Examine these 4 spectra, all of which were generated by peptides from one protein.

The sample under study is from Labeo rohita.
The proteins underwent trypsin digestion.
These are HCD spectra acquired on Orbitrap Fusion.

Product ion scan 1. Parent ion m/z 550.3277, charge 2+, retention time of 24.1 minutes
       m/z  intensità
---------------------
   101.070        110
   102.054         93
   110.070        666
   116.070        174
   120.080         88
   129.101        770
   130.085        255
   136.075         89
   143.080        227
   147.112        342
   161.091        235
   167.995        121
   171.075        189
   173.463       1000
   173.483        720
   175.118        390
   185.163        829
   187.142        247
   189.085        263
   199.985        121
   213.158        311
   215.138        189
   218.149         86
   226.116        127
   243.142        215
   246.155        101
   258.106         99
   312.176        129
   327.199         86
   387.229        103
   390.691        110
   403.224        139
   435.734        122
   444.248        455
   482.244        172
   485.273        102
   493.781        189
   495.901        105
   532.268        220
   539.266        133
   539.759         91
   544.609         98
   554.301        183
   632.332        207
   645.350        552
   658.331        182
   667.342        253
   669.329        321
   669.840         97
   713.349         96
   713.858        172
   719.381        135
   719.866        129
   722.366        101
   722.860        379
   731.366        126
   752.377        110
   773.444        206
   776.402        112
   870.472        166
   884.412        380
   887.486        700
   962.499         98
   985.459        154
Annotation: y1+ +K 147.112, y2+ +A 218.149, y4+ +NA 403.224, y5+ +E 532.268, y6+ +L 645.350, y7+ +K 773.444, y7++ 387.229, y8+ +N 887.486, y8++ 444.248, y9++ +V 493.781, b2+ +LV 213.158, b3+ +N 327.199, y1-H2O+ 129.101, y1-NH3+ 130.085, y8-NH3++ 435.734, y9-NH3++ 485.273, a2+ 185.163, immonium E 102.054
Possible identities:
1) LVNKLENAAK | firm

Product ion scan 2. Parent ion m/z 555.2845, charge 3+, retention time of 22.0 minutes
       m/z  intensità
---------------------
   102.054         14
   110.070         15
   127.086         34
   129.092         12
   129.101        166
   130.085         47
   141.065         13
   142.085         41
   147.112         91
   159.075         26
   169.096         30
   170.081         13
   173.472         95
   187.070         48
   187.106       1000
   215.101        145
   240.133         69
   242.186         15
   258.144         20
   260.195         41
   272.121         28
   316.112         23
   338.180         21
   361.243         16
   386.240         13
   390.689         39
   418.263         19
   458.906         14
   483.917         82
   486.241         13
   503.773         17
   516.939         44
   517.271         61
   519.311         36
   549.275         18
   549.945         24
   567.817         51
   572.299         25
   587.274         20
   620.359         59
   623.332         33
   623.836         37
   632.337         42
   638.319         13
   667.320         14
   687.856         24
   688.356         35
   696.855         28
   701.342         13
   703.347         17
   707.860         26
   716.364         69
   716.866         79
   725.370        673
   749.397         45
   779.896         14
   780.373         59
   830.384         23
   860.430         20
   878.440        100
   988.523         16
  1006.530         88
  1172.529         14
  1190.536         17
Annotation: y1+ +K 147.112, y2+ +L 260.195, y3+ +T 361.243, y4+ +G 418.263, y5+ +T 519.311, y6+ +T 620.359, y7+ +E 749.397, y8+ +E 878.440, y9+ +K 1006.530, y9++ 503.773, y10++ +K 567.817, y11++ +E 632.337, y12++ +E 696.855, y13++ +G 725.370, y13+++ 483.917, y14+++ +V 516.939, b2+ +DV 215.101, b3+ +G 272.121, y1-H2O+ 129.101, y1-NH3+ 130.085, y2-H2O+ 242.186, y8-H2O+ 860.430, y9-H2O+ 988.523, y11-H2O++ 623.332, y12-H2O++ 687.856, y12-NH3++ 688.356, y13-H2O++ 716.364, y13-NH3++ 716.866, a2+ 187.106, parent-H2O+++ 549.275, internal TG-H2O 141.065, internal TG 159.075, internal GE 187.070, internal EK-H2O 240.133, internal EK 258.144, internal GEE 316.112, internal EKK 386.240, immonium E 102.054, y14+++ 13C 517.271, y11-H2O++ 13C 623.836
Possible identities:
1) DVGEEKKEETTGTLK | firm

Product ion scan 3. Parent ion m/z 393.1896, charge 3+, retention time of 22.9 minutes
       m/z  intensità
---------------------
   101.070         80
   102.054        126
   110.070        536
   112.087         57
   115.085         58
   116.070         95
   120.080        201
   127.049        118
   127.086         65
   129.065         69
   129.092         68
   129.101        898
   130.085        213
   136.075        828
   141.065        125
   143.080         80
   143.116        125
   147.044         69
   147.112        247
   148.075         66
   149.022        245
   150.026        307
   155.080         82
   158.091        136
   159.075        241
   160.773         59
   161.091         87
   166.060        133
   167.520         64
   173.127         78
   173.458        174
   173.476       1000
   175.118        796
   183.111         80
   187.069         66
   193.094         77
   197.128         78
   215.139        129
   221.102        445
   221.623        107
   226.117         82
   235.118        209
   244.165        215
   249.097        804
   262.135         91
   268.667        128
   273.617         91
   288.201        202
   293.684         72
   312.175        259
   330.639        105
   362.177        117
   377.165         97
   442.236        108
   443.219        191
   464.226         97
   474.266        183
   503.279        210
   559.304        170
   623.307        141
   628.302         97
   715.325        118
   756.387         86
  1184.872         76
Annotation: y1+ +R 175.118, y2+ +H 312.175, y3+ +M 443.219, y6+ +SGQ 715.325, b2+ +(pyro)-QH 249.097, b3+ +I 362.177, y1-NH3+ 158.091, a2+ 221.102, immonium Q 101.070, immonium H 110.070, immonium R-NH3 112.087
Possible identities:
1) (pyro)-QHITSGQMHR | firm

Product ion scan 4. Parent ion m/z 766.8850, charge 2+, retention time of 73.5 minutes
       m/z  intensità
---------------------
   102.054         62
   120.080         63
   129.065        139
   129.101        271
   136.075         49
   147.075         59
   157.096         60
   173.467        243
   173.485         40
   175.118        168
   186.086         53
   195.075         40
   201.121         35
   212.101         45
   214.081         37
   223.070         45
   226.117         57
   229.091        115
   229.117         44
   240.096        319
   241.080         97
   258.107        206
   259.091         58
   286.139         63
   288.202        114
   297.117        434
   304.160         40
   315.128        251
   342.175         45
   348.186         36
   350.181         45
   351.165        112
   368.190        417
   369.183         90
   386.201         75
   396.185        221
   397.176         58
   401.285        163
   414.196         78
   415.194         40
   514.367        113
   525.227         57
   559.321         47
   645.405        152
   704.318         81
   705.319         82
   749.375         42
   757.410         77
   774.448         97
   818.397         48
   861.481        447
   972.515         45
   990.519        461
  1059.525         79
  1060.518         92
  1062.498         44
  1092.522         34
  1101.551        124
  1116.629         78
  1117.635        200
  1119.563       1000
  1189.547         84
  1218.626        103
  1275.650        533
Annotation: y1+ +R 175.118, y2+ +L 288.202, y3+ +L 401.285, y4+ +L 514.367, y5+ +M 645.405, y6+ +E 774.448, y7+ +S 861.481, y8+ +E 990.519, y9+ +E 1119.563, y10+ +V 1218.626, y11+ +G 1275.650, b2+ +EQ 258.107, b3+ +G 315.128, b4+ +V 414.196, y8-H2O+ 972.515, y9-H2O+ 1101.551, b2-H2O+ 240.096, b2-NH3+ 241.080, b3-H2O+ 297.117, b4-H2O+ 396.185, b5-H2O+ 525.227, a1+ 102.054, a4+ 386.201, internal GV-CO 129.101, internal GV 157.096, internal QG 186.086, internal VE-CO 201.121, internal VE 229.117, internal EE 259.091, internal GVE 286.139
Possible identities:
1) EQGVEESEMLLLR | firm

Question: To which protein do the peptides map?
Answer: Talin-1 isoform X1 (ROHU_010429, A0A498LW71).